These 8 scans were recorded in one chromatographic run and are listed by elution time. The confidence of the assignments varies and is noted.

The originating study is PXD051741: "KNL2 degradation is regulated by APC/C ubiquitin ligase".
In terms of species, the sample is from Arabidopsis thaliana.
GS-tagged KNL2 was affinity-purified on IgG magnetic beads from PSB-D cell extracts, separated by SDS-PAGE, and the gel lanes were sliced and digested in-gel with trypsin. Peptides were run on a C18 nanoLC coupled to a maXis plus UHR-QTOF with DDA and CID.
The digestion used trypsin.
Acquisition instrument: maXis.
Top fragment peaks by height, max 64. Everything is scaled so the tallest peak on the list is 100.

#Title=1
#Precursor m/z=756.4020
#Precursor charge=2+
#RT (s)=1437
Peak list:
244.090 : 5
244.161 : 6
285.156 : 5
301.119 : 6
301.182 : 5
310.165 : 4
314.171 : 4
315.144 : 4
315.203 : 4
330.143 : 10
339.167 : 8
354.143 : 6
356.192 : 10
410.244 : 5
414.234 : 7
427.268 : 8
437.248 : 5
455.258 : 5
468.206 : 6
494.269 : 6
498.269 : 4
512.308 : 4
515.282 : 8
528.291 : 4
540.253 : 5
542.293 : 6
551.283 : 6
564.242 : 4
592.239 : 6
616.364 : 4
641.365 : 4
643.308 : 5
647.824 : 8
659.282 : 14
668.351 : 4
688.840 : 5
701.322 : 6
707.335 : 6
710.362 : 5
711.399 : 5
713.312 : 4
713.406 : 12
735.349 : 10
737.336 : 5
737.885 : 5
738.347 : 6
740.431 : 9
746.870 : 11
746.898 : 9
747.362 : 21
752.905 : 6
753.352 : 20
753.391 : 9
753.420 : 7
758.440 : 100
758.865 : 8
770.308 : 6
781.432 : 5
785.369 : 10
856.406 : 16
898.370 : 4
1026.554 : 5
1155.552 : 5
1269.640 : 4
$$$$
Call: unknown

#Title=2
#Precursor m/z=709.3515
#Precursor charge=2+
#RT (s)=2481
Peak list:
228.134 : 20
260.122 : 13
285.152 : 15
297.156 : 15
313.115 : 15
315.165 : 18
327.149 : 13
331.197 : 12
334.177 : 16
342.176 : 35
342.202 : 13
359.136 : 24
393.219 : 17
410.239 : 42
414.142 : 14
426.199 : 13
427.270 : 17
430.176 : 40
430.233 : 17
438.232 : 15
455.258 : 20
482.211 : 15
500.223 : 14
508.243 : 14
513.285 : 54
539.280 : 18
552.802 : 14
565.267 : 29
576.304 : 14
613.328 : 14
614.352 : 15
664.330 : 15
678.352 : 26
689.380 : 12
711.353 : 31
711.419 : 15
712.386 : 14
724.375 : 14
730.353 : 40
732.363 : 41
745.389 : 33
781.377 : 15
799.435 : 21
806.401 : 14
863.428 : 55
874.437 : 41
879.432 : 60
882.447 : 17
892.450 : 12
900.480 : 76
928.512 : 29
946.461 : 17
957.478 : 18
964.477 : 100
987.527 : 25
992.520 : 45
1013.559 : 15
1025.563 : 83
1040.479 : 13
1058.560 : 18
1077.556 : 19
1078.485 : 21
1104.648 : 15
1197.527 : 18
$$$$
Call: unidentified
Part of the spectrum fits: GGLNITGQLGDVM(ox)K [z=2] - b3 (228.134); b4 (342.176); y3 (393.219); b5 (455.258); y4 (508.243); y5 (565.267); b7 (613.328); y6 (678.352); y8 (863.428); y9 (964.477); y10 (1077.556)

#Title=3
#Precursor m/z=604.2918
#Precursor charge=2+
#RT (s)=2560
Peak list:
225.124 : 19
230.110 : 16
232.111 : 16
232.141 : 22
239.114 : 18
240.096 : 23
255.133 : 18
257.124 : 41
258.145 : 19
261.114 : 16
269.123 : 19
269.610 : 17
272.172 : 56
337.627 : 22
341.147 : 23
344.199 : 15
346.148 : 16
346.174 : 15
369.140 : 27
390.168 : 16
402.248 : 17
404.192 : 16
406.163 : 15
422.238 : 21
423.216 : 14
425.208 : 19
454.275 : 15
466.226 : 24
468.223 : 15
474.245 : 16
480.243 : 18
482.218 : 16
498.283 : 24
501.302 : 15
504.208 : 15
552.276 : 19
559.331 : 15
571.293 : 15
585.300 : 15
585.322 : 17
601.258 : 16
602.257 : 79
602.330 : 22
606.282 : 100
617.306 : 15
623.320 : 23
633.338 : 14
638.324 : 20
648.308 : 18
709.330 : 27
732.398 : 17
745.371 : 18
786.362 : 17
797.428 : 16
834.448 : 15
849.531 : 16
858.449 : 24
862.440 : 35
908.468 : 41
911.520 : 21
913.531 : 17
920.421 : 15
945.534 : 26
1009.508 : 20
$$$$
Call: no peptide assigned

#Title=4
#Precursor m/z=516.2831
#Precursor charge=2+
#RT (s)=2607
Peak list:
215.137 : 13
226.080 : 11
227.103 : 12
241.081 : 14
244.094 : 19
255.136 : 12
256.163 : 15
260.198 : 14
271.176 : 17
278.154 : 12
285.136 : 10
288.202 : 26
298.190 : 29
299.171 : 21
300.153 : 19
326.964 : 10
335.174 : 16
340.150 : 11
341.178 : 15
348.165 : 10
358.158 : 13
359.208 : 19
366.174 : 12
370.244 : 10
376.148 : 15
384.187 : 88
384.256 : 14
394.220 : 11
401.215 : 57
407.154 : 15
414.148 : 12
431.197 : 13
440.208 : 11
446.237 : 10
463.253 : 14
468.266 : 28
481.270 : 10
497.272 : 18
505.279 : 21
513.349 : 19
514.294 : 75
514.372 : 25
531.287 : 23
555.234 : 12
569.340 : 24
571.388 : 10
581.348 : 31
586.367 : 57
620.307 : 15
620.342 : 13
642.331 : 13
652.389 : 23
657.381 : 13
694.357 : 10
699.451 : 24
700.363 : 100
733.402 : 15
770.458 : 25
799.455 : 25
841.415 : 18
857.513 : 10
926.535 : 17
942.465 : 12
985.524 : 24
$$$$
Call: GLQIDGLGMK (confidence 65%)
Assignments: a3 (271.176); y2 (278.154); b3 (299.171); y3 (335.174); y5 (505.279); y6 (620.307); y7 (733.402)

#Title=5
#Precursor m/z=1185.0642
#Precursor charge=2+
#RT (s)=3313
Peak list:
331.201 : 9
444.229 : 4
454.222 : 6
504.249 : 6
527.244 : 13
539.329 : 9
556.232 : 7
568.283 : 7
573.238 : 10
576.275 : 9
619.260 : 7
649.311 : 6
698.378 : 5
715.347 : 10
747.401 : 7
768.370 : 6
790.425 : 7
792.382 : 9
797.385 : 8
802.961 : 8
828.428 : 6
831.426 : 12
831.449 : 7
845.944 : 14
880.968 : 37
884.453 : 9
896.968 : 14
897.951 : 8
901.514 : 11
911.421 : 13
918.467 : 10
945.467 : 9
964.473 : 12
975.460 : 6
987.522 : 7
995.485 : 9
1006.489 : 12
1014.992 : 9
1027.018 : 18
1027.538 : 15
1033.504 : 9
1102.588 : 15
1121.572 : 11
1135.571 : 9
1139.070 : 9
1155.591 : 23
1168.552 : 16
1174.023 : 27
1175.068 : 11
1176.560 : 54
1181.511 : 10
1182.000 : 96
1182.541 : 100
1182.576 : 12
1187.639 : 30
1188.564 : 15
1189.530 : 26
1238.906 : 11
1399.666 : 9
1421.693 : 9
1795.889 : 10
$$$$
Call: not identified

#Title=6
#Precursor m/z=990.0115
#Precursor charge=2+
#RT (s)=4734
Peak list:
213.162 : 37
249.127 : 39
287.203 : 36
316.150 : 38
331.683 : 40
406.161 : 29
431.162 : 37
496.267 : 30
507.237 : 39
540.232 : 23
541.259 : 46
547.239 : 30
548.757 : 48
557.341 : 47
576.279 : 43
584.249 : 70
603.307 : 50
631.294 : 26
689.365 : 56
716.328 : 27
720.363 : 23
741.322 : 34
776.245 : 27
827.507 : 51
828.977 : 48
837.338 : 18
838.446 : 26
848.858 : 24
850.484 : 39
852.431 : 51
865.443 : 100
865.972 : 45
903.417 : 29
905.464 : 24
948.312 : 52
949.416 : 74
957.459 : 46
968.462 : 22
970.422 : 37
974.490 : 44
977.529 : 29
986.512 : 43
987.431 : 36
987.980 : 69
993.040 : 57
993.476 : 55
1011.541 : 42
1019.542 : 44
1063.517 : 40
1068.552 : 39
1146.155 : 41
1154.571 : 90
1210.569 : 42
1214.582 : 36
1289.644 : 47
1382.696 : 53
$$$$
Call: no peptide assigned

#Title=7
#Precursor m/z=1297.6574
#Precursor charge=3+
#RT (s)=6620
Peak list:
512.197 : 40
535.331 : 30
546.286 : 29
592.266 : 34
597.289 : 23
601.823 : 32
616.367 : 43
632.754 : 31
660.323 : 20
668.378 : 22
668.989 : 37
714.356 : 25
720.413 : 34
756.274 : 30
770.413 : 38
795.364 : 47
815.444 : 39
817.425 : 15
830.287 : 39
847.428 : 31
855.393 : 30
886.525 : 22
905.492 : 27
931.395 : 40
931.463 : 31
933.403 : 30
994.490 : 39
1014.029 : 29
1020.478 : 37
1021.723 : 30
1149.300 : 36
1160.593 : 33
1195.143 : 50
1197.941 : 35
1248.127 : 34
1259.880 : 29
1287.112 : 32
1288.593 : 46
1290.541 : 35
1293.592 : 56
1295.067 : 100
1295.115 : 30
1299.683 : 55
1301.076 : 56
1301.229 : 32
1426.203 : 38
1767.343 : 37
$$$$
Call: no confident match

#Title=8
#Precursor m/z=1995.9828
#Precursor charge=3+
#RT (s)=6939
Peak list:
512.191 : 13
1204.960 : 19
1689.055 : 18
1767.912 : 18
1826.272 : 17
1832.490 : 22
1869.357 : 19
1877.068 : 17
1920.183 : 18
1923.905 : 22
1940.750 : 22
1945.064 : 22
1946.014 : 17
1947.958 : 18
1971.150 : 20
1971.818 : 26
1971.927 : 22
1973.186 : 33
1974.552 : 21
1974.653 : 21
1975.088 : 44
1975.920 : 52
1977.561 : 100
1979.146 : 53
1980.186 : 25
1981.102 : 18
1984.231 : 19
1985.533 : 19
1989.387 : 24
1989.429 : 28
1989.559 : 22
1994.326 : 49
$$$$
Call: none found